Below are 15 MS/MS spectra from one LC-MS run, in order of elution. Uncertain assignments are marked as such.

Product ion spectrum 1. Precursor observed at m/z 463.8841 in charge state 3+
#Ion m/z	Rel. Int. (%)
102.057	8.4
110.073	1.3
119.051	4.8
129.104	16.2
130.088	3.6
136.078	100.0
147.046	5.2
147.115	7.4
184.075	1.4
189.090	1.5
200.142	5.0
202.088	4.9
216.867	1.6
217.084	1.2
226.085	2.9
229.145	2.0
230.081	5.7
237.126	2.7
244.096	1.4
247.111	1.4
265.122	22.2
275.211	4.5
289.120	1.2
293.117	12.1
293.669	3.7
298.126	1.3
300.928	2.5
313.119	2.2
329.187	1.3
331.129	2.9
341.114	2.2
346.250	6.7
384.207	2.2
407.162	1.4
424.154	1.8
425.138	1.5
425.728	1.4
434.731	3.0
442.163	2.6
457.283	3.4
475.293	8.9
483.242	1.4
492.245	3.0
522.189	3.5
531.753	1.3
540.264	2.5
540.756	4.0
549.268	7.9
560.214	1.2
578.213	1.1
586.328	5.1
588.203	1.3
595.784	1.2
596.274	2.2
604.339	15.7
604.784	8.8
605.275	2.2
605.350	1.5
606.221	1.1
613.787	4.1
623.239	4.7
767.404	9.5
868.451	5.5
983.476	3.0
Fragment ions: 147.12 [y1], 275.21 [y2], 346.25 [y3], 475.29 [y4], 604.34 [y5], 767.40 [y6], 384.21 [y6^2+], 868.45 [y7], 434.73 [y7^2+], 983.48 [y8], 492.25 [y8^2+], 549.27 [y9^2+], 613.79 [y10^2+], 293.12 [b2], 407.16 [b3], 522.19 [b4], 623.24 [b5], 129.10 [y1-H2O], 130.09 [y1-NH3], 457.28 [y4-H2O], 229.15 [y4-H2O^2+], 586.33 [y5-H2O], 293.67 [y5-H2O^2+], 425.73 [y7-H2O^2+], 483.24 [y8-H2O^2+], 540.26 [y9-H2O^2+], 540.76 [y9-NH3^2+], 604.78 [y10-H2O^2+], 605.28 [y10-NH3^2+], 265.12 [a2], 189.09 [DT-CO internal], 200.14 [AK internal], 217.08 [DT internal], 226.09 [EN-H2O internal], 230.08 [ND internal], 244.10 [EN internal], 313.12 [NDT-H2O internal], 329.19 [EAK internal], 331.13 [NDT internal], 102.06 [immonium E], 136.08 [immonium Y]
Potential peptides: {"YENDTYEEAKK": 0.99}
Modified residues: none | Elemental formula: C60H88N14O24 | Precursor mass error: +15.0 ppm | Order not fixed by the main ion series: none

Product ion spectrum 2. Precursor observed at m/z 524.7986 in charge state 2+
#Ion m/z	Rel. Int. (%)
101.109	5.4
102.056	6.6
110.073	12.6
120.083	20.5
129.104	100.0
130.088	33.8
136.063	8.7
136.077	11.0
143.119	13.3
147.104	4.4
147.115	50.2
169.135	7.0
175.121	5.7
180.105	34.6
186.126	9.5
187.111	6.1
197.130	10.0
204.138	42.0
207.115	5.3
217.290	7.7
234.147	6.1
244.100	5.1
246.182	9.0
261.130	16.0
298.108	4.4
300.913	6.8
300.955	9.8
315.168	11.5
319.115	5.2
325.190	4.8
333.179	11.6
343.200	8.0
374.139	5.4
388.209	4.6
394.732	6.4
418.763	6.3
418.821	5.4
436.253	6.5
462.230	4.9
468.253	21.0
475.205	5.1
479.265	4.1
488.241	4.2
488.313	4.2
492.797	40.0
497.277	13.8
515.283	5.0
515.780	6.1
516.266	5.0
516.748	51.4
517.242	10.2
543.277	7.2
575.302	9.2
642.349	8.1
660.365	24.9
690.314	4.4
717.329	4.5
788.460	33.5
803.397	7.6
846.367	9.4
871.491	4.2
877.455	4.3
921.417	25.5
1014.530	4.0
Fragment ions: 147.12 [y1], 246.18 [y2], 488.31 [y4], 660.37 [y6], 788.46 [y7], 394.73 [y7^2+], 468.25 [y8^2+], 261.13 [b2], 690.31 [b6], 803.40 [b7], 129.10 [y1-H2O], 130.09 [y1-NH3], 642.35 [y6-H2O], 436.25 [y8-CH4SO^2+], 197.13 [b2-CH4SO], 497.28 [b5-CH4SO], 492.80 [precursor-CH4SO^2+], 101.11 [immonium K], 102.06 [immonium E]
Potential peptides: {"LM[Oxidation]KGDEIVK": 0.99}
Modified residues: oxidation on M2 | Elemental formula: C45H81N11O15S | Precursor mass error: +18.3 ppm | Order not fixed by the main ion series: G4-D5

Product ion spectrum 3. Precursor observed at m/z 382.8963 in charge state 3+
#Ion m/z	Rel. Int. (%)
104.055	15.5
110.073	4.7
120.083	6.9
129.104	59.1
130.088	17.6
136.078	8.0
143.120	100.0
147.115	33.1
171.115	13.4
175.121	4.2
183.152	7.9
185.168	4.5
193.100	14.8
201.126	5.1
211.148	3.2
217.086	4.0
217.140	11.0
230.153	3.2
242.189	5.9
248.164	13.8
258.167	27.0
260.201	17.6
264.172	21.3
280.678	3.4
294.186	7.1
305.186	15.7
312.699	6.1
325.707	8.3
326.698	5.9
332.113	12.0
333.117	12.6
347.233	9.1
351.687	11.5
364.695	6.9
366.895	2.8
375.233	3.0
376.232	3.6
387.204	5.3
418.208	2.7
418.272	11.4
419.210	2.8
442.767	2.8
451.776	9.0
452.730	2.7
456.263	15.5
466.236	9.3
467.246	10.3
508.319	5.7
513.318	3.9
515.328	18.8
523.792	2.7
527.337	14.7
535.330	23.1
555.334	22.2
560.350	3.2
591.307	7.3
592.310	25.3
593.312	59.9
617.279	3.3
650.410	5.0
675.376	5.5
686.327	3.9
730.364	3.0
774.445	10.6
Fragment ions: 147.12 [y1], 260.20 [y2], 560.35 [y5], 280.68 [y5^2+], 675.38 [y6], 774.45 [y7], 451.78 [y8^2+], 508.32 [y9^2+], 129.10 [y1-H2O], 130.09 [y1-NH3], 242.19 [y2-H2O], 442.77 [y8-H2O^2+], 217.14 [a2], 104.06 [immonium M]
Potential peptides: {"MLKVDGDKLK": 0.99}
Modified residues: none | Elemental formula: C50H91N13O15S | Precursor mass error: +16.7 ppm | Order not fixed by the main ion series: G6-K8

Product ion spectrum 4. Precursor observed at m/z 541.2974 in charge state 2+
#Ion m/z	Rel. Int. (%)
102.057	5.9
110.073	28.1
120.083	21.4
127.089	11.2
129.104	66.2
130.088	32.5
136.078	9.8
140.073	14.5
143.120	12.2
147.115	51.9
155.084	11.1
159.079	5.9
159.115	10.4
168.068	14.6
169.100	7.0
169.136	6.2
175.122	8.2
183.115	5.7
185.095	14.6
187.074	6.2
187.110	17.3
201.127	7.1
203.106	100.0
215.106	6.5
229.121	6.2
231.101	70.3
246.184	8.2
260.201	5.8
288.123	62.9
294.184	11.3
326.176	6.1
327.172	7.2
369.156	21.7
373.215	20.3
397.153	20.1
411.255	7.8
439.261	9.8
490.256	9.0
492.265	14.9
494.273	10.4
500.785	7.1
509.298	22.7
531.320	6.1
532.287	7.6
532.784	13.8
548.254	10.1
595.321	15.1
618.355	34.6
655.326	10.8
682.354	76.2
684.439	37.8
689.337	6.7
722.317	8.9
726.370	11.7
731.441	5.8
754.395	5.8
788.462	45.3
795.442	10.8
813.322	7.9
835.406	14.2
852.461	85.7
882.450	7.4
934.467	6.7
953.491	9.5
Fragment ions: 147.12 [y1], 294.18 [y2], 655.33 [y5], 754.40 [y6], 882.45 [y7], 953.49 [y8], 689.34 [b6], 129.10 [y1-H2O], 130.09 [y1-NH3], 183.12 [b2-NH3], 509.30 [precursor-CH4SO^2+], 532.29 [precursor-H2O^2+], 532.78 [precursor-NH3^2+], 120.08 [immonium F]
Potential peptides: {"KAQVM[Oxidation]DVFK": 0.90}
Modified residues: oxidation on M5 | Elemental formula: C48H80N12O14S | Precursor mass error: +15.2 ppm | Order not fixed by the main ion series: M5-D6
Probable co-eluting peptide: TEGISTSM[Oxidation]IK, charge 2, m/z 541.78; its peaks: 231.10 [b2], 260.20 [y2], 288.12 [b3], 494.27 [y4], 595.32 [y5], 682.35 [y6], 795.44 [y7], 852.46 [y8]

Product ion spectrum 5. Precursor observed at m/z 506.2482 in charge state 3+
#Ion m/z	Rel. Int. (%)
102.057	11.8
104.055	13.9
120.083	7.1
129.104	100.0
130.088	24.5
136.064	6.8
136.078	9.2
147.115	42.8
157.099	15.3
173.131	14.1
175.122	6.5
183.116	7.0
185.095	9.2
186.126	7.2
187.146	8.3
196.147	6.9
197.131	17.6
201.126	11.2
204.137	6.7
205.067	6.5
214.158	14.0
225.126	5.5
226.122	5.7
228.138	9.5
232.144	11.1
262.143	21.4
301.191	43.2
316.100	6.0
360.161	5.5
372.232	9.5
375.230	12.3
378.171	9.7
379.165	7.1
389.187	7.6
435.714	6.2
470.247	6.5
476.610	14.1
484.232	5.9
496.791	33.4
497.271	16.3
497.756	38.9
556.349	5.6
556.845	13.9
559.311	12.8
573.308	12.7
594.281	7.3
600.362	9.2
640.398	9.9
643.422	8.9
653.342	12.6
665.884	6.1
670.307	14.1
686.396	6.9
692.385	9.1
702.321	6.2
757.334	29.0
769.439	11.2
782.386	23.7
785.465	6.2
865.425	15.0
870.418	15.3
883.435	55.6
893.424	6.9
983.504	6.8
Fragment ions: 175.12 [y1], 232.14 [y2], 484.23 [y4], 670.31 [y6], 757.33 [y7], 379.17 [y7^2+], 870.42 [y8], 435.71 [y8^2+], 983.50 [y9], 594.28 [y11^2+], 702.32 [y13^2+], 201.13 [b2], 183.12 [b2-H2O], 173.13 [a2], 102.06 [immonium E], 104.06 [immonium M]
Potential peptides: {"LSEGM[Oxidation]ILSGEHDGR": 0.99}
Modified residues: oxidation on M5 | Elemental formula: C61H101N19O24S | Precursor mass error: +15.8 ppm | Order not fixed by the main ion series: G4-M5, G9-E10, H11-D12
Probable co-eluting peptide: GAVVLPNGTGK, charge 2, m/z 506.80; its peaks: 147.12 [y1], 204.14 [y2], 228.14 [b3], 573.31 [y6], 686.40 [y7], 785.47 [y8]

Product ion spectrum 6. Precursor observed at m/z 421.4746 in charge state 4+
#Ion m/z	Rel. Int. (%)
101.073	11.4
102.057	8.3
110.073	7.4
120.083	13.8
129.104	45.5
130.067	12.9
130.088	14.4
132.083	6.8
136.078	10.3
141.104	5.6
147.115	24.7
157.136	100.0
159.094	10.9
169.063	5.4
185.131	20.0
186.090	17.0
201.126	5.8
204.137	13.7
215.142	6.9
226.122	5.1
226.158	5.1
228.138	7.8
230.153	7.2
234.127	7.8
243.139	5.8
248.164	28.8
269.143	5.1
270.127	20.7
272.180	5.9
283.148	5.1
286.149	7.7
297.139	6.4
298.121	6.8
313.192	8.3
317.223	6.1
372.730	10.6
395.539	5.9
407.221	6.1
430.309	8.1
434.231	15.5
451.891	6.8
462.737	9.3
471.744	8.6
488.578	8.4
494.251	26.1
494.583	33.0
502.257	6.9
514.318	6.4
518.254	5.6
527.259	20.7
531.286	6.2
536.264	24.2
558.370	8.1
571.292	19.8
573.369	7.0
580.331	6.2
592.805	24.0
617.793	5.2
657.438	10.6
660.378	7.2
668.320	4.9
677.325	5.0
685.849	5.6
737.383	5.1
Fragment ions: 147.12 [y1], 248.16 [y2], 434.23 [y4], 571.29 [y5], 286.15 [y5^2+], 407.22 [y7^2+], 471.74 [y8^2+], 536.26 [y9^2+], 592.81 [y10^2+], 395.54 [y10^3+], 685.85 [y11^2+], 185.13 [b2], 313.19 [b3], 129.10 [y1-H2O], 130.09 [y1-NH3], 230.15 [y2-H2O], 462.74 [y8-H2O^2+], 527.26 [y9-H2O^2+], 157.14 [a2], 215.14 [LE-CO internal], 243.14 [LE internal], 101.07 [immonium Q], 102.06 [immonium E], 110.07 [immonium H], 159.09 [immonium W]
Potential peptides: {"AIQWLEENKHGETK": 0.99}
Modified residues: none | Elemental formula: C74H115N21O24 | Precursor mass error: +16.0 ppm | Order not fixed by the main ion series: A1-I2, N8-K9, G11-E12

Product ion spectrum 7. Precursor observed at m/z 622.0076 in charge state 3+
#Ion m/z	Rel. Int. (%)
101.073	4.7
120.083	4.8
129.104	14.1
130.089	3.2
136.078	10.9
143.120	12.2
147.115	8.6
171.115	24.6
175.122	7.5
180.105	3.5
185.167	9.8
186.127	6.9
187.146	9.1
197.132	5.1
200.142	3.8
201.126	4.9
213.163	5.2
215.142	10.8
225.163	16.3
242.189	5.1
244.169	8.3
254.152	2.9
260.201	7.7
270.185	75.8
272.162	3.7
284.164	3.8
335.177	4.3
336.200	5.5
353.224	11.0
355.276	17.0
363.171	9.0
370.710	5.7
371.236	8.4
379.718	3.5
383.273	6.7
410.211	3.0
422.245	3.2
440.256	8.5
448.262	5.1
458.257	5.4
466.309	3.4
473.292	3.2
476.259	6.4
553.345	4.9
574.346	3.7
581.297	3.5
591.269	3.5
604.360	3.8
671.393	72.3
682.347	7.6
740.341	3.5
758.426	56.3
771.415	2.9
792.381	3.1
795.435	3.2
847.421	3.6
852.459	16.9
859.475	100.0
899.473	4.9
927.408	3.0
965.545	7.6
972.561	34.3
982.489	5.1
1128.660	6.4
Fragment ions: 147.12 [y1], 244.17 [y2], 581.30 [y5], 682.35 [y6], 795.44 [y7], 852.46 [y8], 965.55 [y9], 186.13 [b2], 771.42 [b8], 899.47 [b9], 129.10 [y1-H2O], 130.09 [y1-NH3], 476.26 [y4-H2O], 101.07 [immonium Q], 136.08 [immonium Y]
Potential peptides: {"GKEGVSNVQIGLTSSYPK": 0.90}
Modified residues: none | Elemental formula: C81H134N22O28 | Precursor mass error: +14.6 ppm | Order not fixed by the main ion series: G1-K2, E3-V8, S14-Y16
Probable co-eluting peptide: IGVITSPTGAAVR, charge 2, m/z 621.37; its peaks: 171.12 [b2], 175.12 [y1], 270.19 [b3], 383.27 [b4], 473.29 [y5], 671.39 [y7], 758.43 [y8], 859.48 [y9], 972.56 [y10], 1128.66 [y12]

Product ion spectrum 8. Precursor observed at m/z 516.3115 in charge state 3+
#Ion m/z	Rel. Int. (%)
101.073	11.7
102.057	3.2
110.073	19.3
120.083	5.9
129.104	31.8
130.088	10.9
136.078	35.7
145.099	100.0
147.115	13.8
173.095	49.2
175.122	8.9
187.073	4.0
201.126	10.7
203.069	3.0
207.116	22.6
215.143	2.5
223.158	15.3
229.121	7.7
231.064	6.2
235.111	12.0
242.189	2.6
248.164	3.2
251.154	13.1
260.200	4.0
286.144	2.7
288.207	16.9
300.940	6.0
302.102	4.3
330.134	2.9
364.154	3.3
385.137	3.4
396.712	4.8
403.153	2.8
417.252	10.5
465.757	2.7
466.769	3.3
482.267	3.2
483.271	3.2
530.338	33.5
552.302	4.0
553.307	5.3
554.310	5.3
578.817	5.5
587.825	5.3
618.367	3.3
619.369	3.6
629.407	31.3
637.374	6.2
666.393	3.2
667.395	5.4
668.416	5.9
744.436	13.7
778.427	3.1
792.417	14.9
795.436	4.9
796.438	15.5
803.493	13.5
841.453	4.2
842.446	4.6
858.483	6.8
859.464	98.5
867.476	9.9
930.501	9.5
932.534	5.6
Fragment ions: 147.12 [y1], 260.20 [y2], 668.42 [y6], 251.15 [b2], 637.37 [b6], 552.30 [b10^2+], 587.83 [b11^2+], 129.10 [y1-H2O], 130.09 [y1-NH3], 242.19 [y2-H2O], 619.37 [b6-H2O], 578.82 [b11-H2O^2+], 223.16 [a2], 102.06 [immonium E], 110.07 [immonium H]
Potential peptides: {"HIITTAIEHSAILK": 0.90}
Modified residues: none | Elemental formula: C70H119N19O20 | Precursor mass error: +16.0 ppm | Order not fixed by the main ion series: H1-I2, I3-A6, I7-E8, H9-S10
Probable co-eluting peptide: TANDVLEIR, charge 2, m/z 515.79; its peaks: 173.10 [b2], 175.12 [y1], 288.21 [y2], 417.25 [y3], 530.34 [y4], 629.41 [y5], 744.44 [y6], 858.48 [y7]

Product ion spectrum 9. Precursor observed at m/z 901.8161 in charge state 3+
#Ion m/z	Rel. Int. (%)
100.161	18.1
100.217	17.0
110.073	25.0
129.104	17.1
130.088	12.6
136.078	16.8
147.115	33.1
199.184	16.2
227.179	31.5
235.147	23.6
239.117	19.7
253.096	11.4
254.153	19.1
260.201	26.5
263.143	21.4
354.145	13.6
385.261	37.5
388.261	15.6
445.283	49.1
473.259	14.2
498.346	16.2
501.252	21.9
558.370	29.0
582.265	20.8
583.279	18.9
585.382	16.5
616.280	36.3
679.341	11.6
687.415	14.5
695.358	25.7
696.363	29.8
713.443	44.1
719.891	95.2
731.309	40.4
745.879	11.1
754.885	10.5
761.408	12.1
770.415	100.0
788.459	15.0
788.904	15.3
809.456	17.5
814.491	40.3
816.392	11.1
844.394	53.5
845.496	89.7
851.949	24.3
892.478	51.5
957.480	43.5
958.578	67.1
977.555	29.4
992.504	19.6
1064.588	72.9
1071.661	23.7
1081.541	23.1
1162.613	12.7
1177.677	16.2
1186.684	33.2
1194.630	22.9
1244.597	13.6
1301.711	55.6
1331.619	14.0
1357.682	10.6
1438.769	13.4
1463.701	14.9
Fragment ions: 385.26 [y3], 498.35 [y4], 585.38 [y5], 713.44 [y7], 814.49 [y8], 977.56 [y9], 1064.59 [y10], 1177.68 [y11], 1081.54 [b12], 1194.63 [b13], 254.15 [b3-H2O], 754.89 [b17-H2O^2+], 110.07 [immonium H], 136.08 [immonium Y]
Potential peptides: {"ATVVGAGSHTAEISGSTISYTGASLPLR": 0.90}
Modified residues: none | Elemental formula: C116H191N33O41 | Precursor mass error: +14.4 ppm | Order not fixed by the main ion series: A1-E12, S14-T17, G22-A23, P26-R28

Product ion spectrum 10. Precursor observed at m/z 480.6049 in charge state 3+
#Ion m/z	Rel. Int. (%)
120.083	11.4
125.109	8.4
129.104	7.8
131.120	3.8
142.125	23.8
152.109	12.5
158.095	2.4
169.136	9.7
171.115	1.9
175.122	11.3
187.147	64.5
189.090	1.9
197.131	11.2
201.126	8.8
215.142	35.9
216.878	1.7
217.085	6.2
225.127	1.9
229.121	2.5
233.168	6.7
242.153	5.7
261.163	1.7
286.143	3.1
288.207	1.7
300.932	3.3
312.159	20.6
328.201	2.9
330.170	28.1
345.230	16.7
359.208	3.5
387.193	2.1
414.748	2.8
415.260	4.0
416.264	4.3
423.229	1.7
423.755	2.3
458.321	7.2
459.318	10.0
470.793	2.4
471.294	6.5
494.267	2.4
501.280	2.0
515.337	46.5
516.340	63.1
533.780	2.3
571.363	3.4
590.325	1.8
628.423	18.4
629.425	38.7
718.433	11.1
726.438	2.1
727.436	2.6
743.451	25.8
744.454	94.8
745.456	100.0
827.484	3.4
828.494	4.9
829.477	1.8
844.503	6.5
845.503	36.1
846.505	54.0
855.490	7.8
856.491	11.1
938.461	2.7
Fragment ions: 423.23 [y3], 494.27 [y4], 938.46 [y8], 533.78 [y9^2+], 590.33 [y10^2+], 261.16 [b2], 129.10 [y1-H2O], 233.17 [a2], 120.08 [immonium F]
Potential peptides: {"FILKDTDLAFEK": 0.90}
Modified residues: none | Elemental formula: C68H106N14O20 | Precursor mass error: +15.3 ppm | Order not fixed by the main ion series: F1-I2, D5-L8, F10-K12
Probable co-eluting peptide: LTDLGLGLR, charge 2, m/z 479.30; its peaks: 175.12 [y1], 215.14 [b2], 288.21 [y2], 330.17 [b3], 345.23 [y3], 515.34 [y5], 628.42 [y6], 743.45 [y7], 844.50 [y8]

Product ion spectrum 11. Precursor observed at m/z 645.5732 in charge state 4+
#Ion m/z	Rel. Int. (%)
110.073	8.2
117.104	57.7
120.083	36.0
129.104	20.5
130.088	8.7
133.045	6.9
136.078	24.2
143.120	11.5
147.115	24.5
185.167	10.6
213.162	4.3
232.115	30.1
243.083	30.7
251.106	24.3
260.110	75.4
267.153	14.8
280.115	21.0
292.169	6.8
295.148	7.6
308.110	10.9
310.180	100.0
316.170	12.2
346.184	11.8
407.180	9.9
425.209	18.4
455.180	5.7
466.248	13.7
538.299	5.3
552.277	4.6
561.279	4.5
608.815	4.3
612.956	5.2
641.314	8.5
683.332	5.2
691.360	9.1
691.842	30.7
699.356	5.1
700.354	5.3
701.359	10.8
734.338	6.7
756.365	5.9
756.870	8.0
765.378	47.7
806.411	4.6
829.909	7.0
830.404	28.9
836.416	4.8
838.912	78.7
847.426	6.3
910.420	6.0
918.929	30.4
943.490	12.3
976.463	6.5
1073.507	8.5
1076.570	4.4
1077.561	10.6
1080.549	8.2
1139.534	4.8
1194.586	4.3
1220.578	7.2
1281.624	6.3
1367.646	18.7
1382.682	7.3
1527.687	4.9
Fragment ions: 466.25 [y4], 691.36 [y6], 346.18 [y6^2+], 756.87 [b13^2+], 251.11 [a2], 641.31 [precursor-NH3^4+], 110.07 [immonium H], 120.08 [immonium F], 136.08 [immonium Y]
Potential peptides: {"DYPGYIHTVEHSIYVNPQFSGR": 0.60}

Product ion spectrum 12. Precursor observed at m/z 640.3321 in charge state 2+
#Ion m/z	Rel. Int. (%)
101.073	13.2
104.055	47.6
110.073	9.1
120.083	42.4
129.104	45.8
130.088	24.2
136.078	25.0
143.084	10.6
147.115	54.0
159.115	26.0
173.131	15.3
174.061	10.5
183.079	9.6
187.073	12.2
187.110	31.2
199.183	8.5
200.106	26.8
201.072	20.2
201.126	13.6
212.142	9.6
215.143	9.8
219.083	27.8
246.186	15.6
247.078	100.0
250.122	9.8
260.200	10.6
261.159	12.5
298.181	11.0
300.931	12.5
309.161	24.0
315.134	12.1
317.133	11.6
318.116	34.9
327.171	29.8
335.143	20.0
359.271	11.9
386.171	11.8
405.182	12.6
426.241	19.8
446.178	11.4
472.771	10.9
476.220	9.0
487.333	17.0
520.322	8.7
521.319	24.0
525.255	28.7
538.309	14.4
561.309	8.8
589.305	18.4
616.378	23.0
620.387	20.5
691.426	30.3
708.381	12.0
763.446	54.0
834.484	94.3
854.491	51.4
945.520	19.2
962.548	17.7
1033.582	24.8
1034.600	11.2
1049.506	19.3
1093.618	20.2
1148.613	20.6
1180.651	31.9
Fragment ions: 147.12 [y1], 246.19 [y2], 359.27 [y3], 487.33 [y4], 616.38 [y5], 763.45 [y6], 834.48 [y7], 962.55 [y8], 1033.58 [y9], 1148.61 [y10], 247.08 [b2], 318.12 [b3], 446.18 [b4], 129.10 [y1-H2O], 130.09 [y1-NH3], 945.52 [y8-NH3], 472.77 [y8-H2O^2+], 219.08 [a2], 187.07 [DA internal], 200.11 [AQ internal], 315.13 [DAQ internal], 386.17 [DAQA internal], 405.18 [FEQ internal], 476.22 [QAFE internal], 101.07 [immonium Q], 104.06 [immonium M], 120.08 [immonium F]
Potential peptides: {"MDAQAFEQLVK": 0.99}
Modified residues: none | Elemental formula: C56H90N14O18S | Precursor mass error: +17.0 ppm | Order not fixed by the main ion series: none

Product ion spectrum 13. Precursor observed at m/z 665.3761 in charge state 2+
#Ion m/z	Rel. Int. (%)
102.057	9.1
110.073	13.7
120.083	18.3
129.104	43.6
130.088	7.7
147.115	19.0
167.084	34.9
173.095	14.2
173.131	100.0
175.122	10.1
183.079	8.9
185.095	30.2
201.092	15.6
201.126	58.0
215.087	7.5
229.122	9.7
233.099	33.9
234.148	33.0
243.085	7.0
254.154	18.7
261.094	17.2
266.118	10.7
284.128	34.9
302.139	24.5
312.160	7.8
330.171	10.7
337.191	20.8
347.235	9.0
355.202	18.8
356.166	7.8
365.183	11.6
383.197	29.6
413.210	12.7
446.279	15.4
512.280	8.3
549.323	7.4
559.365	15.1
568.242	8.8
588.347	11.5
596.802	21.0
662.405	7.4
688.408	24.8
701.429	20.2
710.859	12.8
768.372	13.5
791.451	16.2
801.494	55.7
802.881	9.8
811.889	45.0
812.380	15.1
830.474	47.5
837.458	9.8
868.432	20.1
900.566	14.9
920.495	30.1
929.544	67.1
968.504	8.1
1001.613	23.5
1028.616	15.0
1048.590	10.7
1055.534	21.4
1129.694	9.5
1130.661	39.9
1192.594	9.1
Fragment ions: 147.12 [y1], 588.35 [y5], 701.43 [y6], 830.47 [y7], 929.54 [y8], 1028.62 [y9], 201.09 [b2], 302.14 [b3], 129.10 [y1-H2O], 130.09 [y1-NH3], 183.08 [b2-H2O], 284.13 [b3-H2O], 383.20 [b4-H2O], 102.06 [a1], 173.10 [a2]
Potential peptides: {"EATVVELNDLVK": 0.99}
Modified residues: none | Elemental formula: C58H100N14O21 | Precursor mass error: +14.2 ppm | Order not fixed by the main ion series: E1-A2, N8-V11
Probable co-eluting peptide: TVETVIEIGTLR, charge 2, m/z 665.90; its peaks: 175.12 [y1], 201.13 [b2], 330.17 [b3], 446.28 [y4], 559.37 [y5], 688.41 [y6], 801.49 [y7], 900.57 [y8], 1001.61 [y9], 1130.66 [y10]

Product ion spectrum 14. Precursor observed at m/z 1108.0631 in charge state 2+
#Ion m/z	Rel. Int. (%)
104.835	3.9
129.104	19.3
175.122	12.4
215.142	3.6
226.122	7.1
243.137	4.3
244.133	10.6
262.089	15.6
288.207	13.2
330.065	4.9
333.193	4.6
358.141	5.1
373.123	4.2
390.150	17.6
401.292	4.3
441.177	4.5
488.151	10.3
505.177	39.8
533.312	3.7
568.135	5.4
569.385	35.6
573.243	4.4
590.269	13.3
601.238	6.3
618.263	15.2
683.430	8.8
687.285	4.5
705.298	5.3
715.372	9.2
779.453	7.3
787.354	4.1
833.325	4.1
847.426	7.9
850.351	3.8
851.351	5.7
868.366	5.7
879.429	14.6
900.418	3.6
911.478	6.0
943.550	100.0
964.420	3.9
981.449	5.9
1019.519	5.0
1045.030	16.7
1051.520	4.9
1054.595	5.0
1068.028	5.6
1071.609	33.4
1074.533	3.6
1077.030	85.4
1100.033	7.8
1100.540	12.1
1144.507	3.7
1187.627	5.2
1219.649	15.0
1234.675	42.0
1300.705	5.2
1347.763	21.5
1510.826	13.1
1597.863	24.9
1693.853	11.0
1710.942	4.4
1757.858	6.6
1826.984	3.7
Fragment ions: 175.12 [y1], 288.21 [y2], 401.29 [y3], 569.39 [y5], 683.43 [y6], 943.55 [y8], 1071.61 [y9], 1234.68 [y10], 1347.76 [y11], 1510.83 [y12], 1597.86 [y13], 1710.94 [y14], 262.09 [b2], 390.15 [b3], 505.18 [b4], 618.26 [b5], 705.30 [b6], 868.37 [b7], 981.45 [b8], 1144.51 [b9], 373.12 [b3-NH3], 441.18 [b4-CH4SO], 488.15 [b4-NH3], 601.24 [b5-NH3], 687.29 [b6-H2O], 850.35 [b7-H2O], 964.42 [b8-NH3], 590.27 [a5], 226.12 [QP internal], 358.14 [NQD internal]
Potential peptides: {"M[Oxidation]NQDISYLYQPYNPAILR": 0.99}
Modified residues: oxidation on M1 | Elemental formula: C100H151N25O30S | Precursor mass error: +15.2 ppm | Order not fixed by the main ion series: M1-N2, P11-Y12, P14-A15

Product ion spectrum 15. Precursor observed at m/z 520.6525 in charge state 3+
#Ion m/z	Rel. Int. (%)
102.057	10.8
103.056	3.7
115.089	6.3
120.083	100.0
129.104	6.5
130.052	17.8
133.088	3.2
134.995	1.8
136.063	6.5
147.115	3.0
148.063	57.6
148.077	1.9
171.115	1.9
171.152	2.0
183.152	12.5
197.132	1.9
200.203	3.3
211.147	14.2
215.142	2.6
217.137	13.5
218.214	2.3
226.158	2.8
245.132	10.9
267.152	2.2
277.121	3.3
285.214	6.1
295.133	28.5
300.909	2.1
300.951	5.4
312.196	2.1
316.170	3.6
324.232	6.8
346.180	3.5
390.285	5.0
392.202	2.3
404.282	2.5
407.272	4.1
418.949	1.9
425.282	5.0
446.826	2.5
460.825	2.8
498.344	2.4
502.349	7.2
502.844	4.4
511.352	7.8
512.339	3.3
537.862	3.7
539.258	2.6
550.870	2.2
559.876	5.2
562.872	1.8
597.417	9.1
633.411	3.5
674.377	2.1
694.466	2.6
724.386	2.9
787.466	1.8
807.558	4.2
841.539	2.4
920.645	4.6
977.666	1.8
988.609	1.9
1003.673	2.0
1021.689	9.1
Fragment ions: 148.06 [y1], 295.13 [y2], 539.26 [y4], 129.10 [b2^2+], 498.34 [b4], 597.42 [b5], 694.47 [b6], 807.56 [b7], 404.28 [b7^2+], 920.65 [b8], 460.83 [b8^2+], 1021.69 [b9], 511.35 [b9^2+], 559.88 [b10^2+], 633.41 [b11^2+], 130.05 [y1-H2O], 277.12 [y2-H2O], 1003.67 [b9-H2O], 502.35 [b9-H2O^2+], 550.87 [b10-H2O^2+], 183.15 [PI-CO internal], 197.13 [VP internal], 211.15 [PI internal], 215.14 [IT internal], 217.14 [PF-CO internal], 245.13 [PF internal], 312.20 [ITP internal], 324.23 [PII internal], 346.18 [TPF internal], 392.20 [PFF internal], 425.28 [PIIT internal], 102.06 [immonium E], 120.08 [immonium F]
Potential peptides: {"KKQIVPIITPFFE": 0.99}
Modified residues: none | Elemental formula: C77H122N16O18 | Precursor mass error: +15.0 ppm | Order not fixed by the main ion series: Q3-I4

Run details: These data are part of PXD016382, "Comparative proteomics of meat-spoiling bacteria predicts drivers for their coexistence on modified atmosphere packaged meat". Sample conditions: material: bacterial cells; medium: meat simulation medium; time: exponential growth phase. For digestion, trypsin was used. Acquisition: HCD on Q Exactive HF-X.